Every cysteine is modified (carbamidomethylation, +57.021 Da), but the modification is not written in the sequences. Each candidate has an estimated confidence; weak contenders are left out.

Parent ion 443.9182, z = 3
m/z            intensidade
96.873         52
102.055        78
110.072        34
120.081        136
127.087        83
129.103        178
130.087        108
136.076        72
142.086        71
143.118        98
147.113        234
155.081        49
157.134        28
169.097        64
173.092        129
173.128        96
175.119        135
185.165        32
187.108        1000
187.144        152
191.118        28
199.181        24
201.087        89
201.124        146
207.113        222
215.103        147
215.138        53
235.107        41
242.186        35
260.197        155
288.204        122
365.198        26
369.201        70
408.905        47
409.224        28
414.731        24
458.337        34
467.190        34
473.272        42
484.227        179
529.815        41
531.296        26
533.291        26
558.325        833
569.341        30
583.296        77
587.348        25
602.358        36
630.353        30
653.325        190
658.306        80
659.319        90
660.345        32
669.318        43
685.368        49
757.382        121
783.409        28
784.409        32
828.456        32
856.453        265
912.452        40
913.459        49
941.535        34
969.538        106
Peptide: DVGLSREDVVIK
Reliability: confident
Error: +2.1 ppm | Backbone bonds with an ion: 7 of 11 | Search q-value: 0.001
Identified fragments: 147.11 (y1), 260.20 (y2), 458.34 (y4), 473.27 (y8++), 529.82 (y9++), 558.33 (y10++), 215.10 (b2), 757.38 (b7), 129.10 (y1-H2O), 130.09 (y1-NH3), 242.19 (y2-H2O), 187.11 (a2), 173.13 (internal LS-CO), 201.12 (internal LS), 102.06 (imm. E)

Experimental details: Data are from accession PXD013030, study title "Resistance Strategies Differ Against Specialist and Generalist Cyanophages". Sample details: organism: Synechococcus; treatment: cyanophage infection. Peptides were generated by digestion with trypsin. Measured on Q Exactive (HCD).